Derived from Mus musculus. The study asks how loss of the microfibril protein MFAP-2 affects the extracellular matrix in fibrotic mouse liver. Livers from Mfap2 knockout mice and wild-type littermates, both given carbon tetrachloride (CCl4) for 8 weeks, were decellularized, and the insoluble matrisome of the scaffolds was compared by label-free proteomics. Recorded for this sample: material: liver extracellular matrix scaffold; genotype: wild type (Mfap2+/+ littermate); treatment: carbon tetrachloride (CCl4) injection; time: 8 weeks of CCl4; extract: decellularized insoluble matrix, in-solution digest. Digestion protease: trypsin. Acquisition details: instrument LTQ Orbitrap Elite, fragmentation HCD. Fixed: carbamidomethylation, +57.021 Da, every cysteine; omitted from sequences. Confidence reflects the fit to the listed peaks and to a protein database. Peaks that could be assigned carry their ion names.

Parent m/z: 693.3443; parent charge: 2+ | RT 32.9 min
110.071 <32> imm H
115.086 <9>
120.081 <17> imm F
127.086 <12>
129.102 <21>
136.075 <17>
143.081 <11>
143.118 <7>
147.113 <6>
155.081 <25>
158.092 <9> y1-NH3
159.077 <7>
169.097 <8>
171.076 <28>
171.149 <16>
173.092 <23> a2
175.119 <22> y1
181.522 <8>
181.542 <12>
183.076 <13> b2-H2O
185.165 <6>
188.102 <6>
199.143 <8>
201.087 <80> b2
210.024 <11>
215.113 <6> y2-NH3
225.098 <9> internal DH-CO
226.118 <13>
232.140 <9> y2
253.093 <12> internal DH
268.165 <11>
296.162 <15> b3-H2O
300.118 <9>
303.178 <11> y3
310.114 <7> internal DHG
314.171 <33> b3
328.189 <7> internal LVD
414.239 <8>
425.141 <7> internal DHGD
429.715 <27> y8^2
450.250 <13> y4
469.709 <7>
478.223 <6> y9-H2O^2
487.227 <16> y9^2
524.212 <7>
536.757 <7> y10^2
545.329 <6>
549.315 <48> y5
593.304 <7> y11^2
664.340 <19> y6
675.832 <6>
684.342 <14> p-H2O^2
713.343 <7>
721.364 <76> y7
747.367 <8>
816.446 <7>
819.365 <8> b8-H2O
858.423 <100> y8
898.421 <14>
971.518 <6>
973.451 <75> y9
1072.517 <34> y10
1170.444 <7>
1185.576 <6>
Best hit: EALVDHGDVFAGR
Est. probability: 99%
Alternative assignments: none
Elemental formula: C60H92N18O20
Theoretical neutral mass: 1384.6735 Da
Precursor mass error: +0.4 ppm
Backbone bonds with an ion: 11 of 12
Source protein: Cytochrome P450 2C54 (Cyp2c54, Q6XVG2)
Residues the ladder does not order: E1-A2